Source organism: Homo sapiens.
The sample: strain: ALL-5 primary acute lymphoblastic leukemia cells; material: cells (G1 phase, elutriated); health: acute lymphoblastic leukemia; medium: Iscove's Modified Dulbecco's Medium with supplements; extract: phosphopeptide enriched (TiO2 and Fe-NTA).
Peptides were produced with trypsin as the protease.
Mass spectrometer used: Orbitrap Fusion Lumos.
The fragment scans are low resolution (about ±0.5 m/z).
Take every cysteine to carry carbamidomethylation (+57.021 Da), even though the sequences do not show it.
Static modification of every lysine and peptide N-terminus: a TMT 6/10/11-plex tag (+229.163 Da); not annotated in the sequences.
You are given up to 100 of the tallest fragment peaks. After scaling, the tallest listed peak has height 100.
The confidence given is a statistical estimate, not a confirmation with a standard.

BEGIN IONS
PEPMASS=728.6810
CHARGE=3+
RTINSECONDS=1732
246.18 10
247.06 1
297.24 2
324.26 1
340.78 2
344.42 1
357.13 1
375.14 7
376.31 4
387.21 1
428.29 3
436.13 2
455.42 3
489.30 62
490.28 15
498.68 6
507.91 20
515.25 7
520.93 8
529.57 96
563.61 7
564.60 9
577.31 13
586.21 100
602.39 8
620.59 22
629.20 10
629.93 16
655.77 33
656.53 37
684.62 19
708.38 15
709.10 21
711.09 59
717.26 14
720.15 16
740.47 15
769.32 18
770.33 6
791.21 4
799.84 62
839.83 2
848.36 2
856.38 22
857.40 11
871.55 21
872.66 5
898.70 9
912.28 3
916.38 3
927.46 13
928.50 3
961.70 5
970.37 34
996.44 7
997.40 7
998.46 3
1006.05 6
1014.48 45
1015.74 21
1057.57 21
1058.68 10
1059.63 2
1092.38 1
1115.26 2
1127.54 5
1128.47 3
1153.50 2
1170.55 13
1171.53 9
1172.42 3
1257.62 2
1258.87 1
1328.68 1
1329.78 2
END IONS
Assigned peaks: 246.18 = y2 | 375.14 = y3 | 489.30 = y4 | 602.39 = y5 | 769.32 = y6 | 856.38 = y7 | 927.46 = y8 | 1014.48 = y9 | 507.91 = y9(2+) | 1127.54 = y10 | 564.60 = y10(2+) | 799.84 = y14(2+) | 871.55 = b6 | 1057.57 = b7 | 529.57 = b7(2+) | 1170.55 = b8 | 586.21 = b8(2+) | 1257.62 = b9 | 629.20 = b9(2+) | 1328.68 = b10 | 708.38 = b11(2+) | 970.37 = b15(2+) | 916.38 = y9-H3PO4 | 515.25 = y10-H3PO4(2+) | 1329.78 = y12-H3PO4 | 740.47 = b5-NH3 | 620.59 = b9-H2O(2+) | 655.77 = b10-H2O(2+) | 490.28 = y4 isotope | 770.33 = y6 isotope | 857.40 = y7 isotope | 872.66 = b6 isotope | 928.50 = y8 isotope | 1058.68 = b7 isotope | 1128.47 = y10 isotope | 1171.53 = b8 isotope
Candidate: NEINGNWISASS[Phospho]INEAR 95%; or NEINGNWISAS[Phospho]SINEAR 5%
The fragments leave the site open.
Chemical formula: C86[13C]4H144N26[15N]O34P | Monoisotopic mass: 2183.0211 Da | Bond coverage: 11 of 16 | Protein: Programmed cell death protein 4 (PDCD4, Q53EL6) | Position in protein: 38-54 | Organism: Homo sapiens | Residues the ladder does not order: N1-I3, N4-N6, A16-R17